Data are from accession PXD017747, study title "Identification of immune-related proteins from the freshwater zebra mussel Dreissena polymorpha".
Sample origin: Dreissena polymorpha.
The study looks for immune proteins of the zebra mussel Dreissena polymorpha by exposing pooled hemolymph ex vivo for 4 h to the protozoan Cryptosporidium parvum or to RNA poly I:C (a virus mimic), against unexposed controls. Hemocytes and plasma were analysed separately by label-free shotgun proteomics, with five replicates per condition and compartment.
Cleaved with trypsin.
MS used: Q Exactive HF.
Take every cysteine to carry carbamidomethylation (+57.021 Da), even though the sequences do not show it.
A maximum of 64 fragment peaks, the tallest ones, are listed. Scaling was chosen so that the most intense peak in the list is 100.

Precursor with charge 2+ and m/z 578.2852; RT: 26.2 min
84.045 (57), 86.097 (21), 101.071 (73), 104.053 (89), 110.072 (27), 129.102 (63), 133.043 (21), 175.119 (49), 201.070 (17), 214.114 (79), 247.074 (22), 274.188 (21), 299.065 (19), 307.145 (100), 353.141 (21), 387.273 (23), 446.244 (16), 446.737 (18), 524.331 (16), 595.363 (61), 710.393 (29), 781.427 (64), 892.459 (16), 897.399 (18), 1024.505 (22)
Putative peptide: MDQADAHIVR
Reliability: 99%
Not ruled out: none in contention
PTMs: none | Monoisotopic mass: 1154.5502 Da | Bond coverage: 9 of 9 | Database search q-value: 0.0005 | Observed mass: 1154.556 Da | Stretches of unproven order: none
Interpreted peaks: y(1) = 175.119 | y(2) = 274.188 | y(3) = 387.273 | y(4) = 524.331 | y(5) = 595.363 | y(6) = 710.393 | y(7) = 781.427 | y(9) = 1024.505 | b(2) = 247.074 | y(8)-NH3 = 892.459 | y(8)-H2O 2+ = 446.244 | y(8)-NH3 2+ = 446.737 | Q-NH3 immonium = 84.045 | L/I immonium = 86.097 | Q immonium = 101.071 | M immonium = 104.053 | H immonium = 110.072